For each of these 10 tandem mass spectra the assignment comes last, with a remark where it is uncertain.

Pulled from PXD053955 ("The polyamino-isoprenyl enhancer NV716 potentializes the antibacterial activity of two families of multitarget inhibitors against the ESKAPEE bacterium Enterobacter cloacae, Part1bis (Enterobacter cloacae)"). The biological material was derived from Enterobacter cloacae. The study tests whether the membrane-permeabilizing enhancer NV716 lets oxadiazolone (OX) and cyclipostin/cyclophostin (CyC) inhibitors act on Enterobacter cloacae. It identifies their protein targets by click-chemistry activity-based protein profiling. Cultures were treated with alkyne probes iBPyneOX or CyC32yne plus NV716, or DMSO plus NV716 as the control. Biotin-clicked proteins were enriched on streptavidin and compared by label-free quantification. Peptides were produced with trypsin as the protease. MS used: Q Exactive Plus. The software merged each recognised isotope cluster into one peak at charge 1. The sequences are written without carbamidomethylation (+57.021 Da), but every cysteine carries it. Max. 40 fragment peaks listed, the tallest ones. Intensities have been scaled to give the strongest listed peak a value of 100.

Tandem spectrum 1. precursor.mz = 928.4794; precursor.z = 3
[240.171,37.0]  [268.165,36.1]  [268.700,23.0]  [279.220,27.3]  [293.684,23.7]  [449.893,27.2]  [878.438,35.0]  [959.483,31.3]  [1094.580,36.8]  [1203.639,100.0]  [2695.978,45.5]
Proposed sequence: KVPWIQPHEPPVGDIHSGYWEIAK (60%)
Measured neutral mass: 2782.416 Da
Assignments:
| m/z | ion |
|---|---|
| 959.483 | b17++ |
| 1203.639 | y10 |

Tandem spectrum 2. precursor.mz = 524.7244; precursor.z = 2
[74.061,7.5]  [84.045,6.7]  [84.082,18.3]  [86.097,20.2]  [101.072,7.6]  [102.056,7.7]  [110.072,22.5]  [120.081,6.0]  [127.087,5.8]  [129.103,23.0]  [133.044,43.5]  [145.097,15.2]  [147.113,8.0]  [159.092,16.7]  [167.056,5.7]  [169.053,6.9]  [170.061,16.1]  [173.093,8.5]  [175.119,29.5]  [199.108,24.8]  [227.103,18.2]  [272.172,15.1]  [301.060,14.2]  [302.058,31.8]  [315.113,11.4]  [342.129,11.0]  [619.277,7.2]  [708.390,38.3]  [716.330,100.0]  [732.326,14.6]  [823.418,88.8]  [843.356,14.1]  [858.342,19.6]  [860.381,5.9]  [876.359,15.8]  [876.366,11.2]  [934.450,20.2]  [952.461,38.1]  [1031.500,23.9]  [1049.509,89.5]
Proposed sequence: ATCPFCHR (99%)
Error: -3.4 ppm | Measured neutral mass: 1047.434 Da
Assignments:
| m/z | ion |
|---|---|
| 74.061 | immonium T |
| 110.072 | immonium H |
| 120.081 | immonium F |
| 133.044 | immonium C(cam) |
| 145.097 | a2 |
| 173.093 | b2 |
| 175.119 | y1 |
| 315.113 | b3-H2O |
| 619.277 | y4 |
| 716.330 | y5 |
| 876.359 | y6 |

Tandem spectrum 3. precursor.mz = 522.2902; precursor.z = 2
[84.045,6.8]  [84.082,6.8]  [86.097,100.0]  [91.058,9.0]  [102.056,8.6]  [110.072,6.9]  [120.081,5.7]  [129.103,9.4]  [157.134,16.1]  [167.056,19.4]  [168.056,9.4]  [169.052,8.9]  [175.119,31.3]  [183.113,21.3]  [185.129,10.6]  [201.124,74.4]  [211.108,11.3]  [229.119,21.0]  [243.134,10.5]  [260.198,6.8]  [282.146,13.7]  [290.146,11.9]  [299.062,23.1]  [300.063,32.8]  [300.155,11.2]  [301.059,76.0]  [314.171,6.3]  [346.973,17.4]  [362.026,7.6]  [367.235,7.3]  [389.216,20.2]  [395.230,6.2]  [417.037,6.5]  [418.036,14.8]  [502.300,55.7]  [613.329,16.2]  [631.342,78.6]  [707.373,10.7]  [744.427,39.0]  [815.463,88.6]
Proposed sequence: EVALELVDR (99%)
Error: -0.0 ppm | Measured neutral mass: 1042.566 Da
Assignments:
| m/z | ion |
|---|---|
| 84.045 | immonium E-H2O |
| 86.097 | immonium L/I |
| 102.056 | a1 |
| 157.134 | int. AL-CO |
| 175.119 | y1 |
| 185.129 | int. AL |
| 201.124 | a2 |
| 211.108 | b2-H2O |
| 229.119 | b2 |
| 243.134 | int. LE |
| 282.146 | b3-H2O |
| 290.146 | y2 |
| 300.155 | b3 |
| 314.171 | int. ALE |
| 389.216 | y3 |
| 395.230 | b4-H2O |
| 502.300 | y4 |
| 613.329 | y5-H2O |
| 631.342 | y5 |
| 744.427 | y6 |
| 815.463 | y7 |

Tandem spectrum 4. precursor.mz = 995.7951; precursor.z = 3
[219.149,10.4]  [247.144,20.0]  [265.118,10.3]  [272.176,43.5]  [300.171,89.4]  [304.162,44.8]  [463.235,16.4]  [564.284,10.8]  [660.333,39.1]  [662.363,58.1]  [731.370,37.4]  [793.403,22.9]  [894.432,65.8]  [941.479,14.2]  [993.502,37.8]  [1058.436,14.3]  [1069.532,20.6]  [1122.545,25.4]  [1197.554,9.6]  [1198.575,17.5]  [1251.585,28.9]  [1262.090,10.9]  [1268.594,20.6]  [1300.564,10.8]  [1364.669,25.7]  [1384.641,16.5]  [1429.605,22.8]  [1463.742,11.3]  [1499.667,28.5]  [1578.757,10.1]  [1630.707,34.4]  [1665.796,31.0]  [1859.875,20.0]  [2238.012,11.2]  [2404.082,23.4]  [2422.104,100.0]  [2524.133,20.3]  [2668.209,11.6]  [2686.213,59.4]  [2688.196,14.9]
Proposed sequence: LWYTPSFCAGHSDVLEEVYAGLADER (99%)
Error: -0.5 ppm | Measured neutral mass: 2984.363 Da
Assignments:
| m/z | ion |
|---|---|
| 265.118 | int. YT |
| 272.176 | a2 |
| 300.171 | b2 |
| 304.162 | y2 |
| 463.235 | b3 |
| 564.284 | b4 |
| 660.333 | y6 |
| 731.370 | y7 |
| 894.432 | y8 |
| 993.502 | y9 |
| 1122.545 | y10 |
| 1251.585 | y11 |
| 1262.090 | y23++ |
| 1364.669 | y12 |
| 1463.742 | y13 |
| 1578.757 | y14 |
| 1665.796 | y15 |
| 1859.875 | y17 |
| 2238.012 | y20 |
| 2404.082 | y22-H2O |
| 2422.104 | y22 |
| 2668.209 | y24-H2O |
| 2686.213 | y24 |

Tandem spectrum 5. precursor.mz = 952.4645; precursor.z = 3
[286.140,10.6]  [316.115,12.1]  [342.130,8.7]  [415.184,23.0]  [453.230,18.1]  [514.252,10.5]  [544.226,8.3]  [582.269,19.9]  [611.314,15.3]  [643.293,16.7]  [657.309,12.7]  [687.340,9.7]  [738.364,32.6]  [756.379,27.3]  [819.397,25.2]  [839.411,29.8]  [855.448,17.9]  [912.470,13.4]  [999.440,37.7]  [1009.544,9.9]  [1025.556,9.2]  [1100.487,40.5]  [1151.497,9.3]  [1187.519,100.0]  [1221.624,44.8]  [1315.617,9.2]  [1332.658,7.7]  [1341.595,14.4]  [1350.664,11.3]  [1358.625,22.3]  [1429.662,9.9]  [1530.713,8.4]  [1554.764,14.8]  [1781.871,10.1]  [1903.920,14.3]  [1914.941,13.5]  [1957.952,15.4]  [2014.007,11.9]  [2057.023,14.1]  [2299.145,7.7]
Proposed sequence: ASPEDFVVVEDLGFEPDGEGEHILVR (60%)
Measured neutral mass: 2854.372 Da
Assignments:
| m/z | ion |
|---|---|
| 611.314 | y11++ |
| 1009.544 | y9 |
| 1221.624 | y11 |
| 1332.658 | y12-H2O |
| 1350.664 | y12 |
| 1554.764 | y14 |

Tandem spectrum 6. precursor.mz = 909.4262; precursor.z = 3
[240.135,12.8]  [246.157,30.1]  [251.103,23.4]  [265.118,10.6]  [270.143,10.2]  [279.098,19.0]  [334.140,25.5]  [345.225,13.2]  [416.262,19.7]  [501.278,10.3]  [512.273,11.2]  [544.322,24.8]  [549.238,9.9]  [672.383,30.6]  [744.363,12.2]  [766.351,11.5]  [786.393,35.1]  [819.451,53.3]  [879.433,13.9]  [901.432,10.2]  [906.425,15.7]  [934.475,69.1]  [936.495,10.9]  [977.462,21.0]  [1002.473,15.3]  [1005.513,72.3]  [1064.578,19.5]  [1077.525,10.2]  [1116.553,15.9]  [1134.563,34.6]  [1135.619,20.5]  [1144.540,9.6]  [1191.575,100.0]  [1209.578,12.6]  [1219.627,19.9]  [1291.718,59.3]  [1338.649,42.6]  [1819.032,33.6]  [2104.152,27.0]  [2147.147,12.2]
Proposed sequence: YTSYPTALEFSGAFGEADFQQAVAR (99%)
Error: -3.4 ppm | Measured neutral mass: 2725.257 Da
Assignments:
| m/z | ion |
|---|---|
| 246.157 | y2 |
| 251.103 | int. SY |
| 265.118 | b2 |
| 270.143 | int. PTA |
| 334.140 | b3-H2O |
| 345.225 | y3 |
| 416.262 | y4 |
| 512.273 | int. PTALE |
| 544.322 | y5 |
| 672.383 | y6 |
| 766.351 | b7-H2O |
| 819.451 | y7 |
| 879.433 | b8-H2O |
| 906.425 | y17-H2O++ |
| 934.475 | y8 |
| 1005.513 | y9 |
| 1116.553 | y10-H2O |
| 1134.563 | y10 |
| 1191.575 | y11 |
| 1338.649 | y12 |

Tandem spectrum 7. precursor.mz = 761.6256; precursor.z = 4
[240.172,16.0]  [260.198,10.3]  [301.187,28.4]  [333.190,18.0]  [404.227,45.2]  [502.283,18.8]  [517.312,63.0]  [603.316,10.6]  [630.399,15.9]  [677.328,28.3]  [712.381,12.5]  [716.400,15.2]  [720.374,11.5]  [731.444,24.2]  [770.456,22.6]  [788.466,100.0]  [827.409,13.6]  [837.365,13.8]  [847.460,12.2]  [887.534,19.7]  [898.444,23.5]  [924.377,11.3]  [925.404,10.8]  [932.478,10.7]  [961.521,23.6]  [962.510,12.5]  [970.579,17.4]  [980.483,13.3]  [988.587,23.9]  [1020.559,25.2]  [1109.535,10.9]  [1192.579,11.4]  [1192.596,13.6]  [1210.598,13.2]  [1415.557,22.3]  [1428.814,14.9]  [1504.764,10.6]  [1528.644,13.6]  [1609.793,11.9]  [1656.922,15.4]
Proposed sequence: YRDEICSFNDDIQGTAAVTVGTLIAASR (90%)
Error: +0.5 ppm | Measured neutral mass: 3042.473 Da
Assignments:
| m/z | ion |
|---|---|
| 333.190 | y3 |
| 404.227 | y4 |
| 517.312 | y5 |
| 630.399 | y6 |
| 677.328 | b5 |
| 731.444 | y7 |
| 770.456 | y8-H2O |
| 788.466 | y8 |
| 837.365 | b6 |
| 887.534 | y9 |
| 970.579 | y10-H2O |
| 988.587 | y10 |
| 1415.557 | b11 |
| 1528.644 | b12 |

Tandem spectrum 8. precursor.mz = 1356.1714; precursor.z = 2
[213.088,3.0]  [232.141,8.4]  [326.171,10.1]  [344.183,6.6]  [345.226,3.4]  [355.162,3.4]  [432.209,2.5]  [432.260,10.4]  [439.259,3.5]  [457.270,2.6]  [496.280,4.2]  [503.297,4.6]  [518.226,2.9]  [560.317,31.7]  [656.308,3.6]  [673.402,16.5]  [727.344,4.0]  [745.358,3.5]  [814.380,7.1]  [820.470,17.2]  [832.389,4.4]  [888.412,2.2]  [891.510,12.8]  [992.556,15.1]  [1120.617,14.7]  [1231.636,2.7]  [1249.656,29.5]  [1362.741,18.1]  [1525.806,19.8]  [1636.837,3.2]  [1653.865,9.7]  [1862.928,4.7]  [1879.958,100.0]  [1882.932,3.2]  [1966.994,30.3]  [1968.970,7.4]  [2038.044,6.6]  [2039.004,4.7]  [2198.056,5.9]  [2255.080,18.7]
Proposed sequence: ETLLGCASPEQYIEQTAFLGASIGR (99%)
Error: +0.4 ppm | Measured neutral mass: 2710.328 Da
Assignments:
| m/z | ion |
|---|---|
| 213.088 | b2-H2O |
| 232.141 | y2 |
| 326.171 | b3-H2O |
| 344.183 | b3 |
| 345.226 | y3 |
| 355.162 | int. PEQ |
| 432.260 | y4 |
| 439.259 | b4-H2O |
| 457.270 | b4 |
| 496.280 | b5-H2O |
| 503.297 | y5 |
| 518.226 | int. PEQY |
| 560.317 | y6 |
| 656.308 | b6-H2O |
| 673.402 | y7 |
| 727.344 | b7-H2O |
| 745.358 | b7 |
| 814.380 | b8-H2O |
| 820.470 | y8 |
| 832.389 | b8 |
| 891.510 | y9 |
| 992.556 | y10 |
| 1120.617 | y11 |
| 1231.636 | y12-H2O |
| 1249.656 | y12 |
| 1362.741 | y13 |
| 1525.806 | y14 |
| 1636.837 | y15-NH3 |
| 1653.865 | y15 |
| 1862.928 | y17-NH3 |
| 1879.958 | y17 |
| 1966.994 | y18 |
| 2038.044 | y19 |
| 2198.056 | y20 |
| 2255.080 | y21 |

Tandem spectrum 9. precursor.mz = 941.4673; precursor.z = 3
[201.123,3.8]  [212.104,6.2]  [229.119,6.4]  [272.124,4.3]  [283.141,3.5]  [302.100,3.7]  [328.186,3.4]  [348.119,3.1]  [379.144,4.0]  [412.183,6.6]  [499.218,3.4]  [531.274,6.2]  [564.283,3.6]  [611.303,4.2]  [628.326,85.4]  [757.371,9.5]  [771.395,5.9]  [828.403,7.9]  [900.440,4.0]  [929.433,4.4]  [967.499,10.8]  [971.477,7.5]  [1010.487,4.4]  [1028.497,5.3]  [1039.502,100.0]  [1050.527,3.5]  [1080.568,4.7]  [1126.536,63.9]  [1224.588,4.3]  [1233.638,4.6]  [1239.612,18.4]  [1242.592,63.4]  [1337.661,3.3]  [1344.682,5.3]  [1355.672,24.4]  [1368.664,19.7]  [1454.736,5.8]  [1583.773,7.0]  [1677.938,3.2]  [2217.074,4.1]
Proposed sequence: EAIEKAEEAGVDLVEISPNAEPPVCR (99%)
Error: -0.1 ppm | Measured neutral mass: 2821.380 Da
Assignments:
| m/z | ion |
|---|---|
| 201.123 | int. IS |
| 212.104 | int. PN |
| 229.119 | int. DL |
| 272.124 | int. GVD |
| 283.141 | int. PNA |
| 328.186 | int. VDL |
| 412.183 | int. PNAE |
| 531.274 | y4 |
| 564.283 | b11++ |
| 611.303 | y5-NH3 |
| 628.326 | y5 |
| 757.371 | y6 |
| 771.395 | b7 |
| 828.403 | y7 |
| 900.440 | b8 |
| 971.477 | b9 |
| 1010.487 | b10-H2O |
| 1028.497 | b10 |
| 1039.502 | y9 |
| 1126.536 | y10 |
| 1224.588 | b12-H2O |
| 1239.612 | y11 |
| 1242.592 | b12 |
| 1337.661 | b13-H2O |
| 1355.672 | b13 |
| 1368.664 | y12 |
| 1454.736 | b14 |
| 1583.773 | b15 |

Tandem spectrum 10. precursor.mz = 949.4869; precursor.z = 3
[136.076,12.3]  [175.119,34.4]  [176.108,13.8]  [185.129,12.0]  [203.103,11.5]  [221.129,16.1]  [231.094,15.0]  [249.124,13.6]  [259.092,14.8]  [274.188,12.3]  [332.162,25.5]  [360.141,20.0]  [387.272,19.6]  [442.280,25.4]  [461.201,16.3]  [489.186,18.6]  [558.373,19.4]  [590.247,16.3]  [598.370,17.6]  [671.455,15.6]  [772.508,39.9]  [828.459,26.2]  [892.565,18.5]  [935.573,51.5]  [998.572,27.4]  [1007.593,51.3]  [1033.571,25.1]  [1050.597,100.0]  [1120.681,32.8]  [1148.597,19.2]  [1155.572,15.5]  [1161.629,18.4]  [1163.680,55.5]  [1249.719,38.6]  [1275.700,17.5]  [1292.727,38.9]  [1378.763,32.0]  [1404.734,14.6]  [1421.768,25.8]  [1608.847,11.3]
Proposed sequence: IAADAVLSQHFGEAFQYGLTEGVPGLR (90%)
Error: -0.4 ppm | Measured neutral mass: 2845.439 Da
Assignments:
| m/z | ion |
|---|---|
| 136.076 | immonium Y |
| 175.119 | y1 |
| 185.129 | b2 |
| 442.280 | y4 |
| 598.370 | y6 |
| 828.459 | y8 |
| 998.572 | y10 |
| 1161.629 | y11 |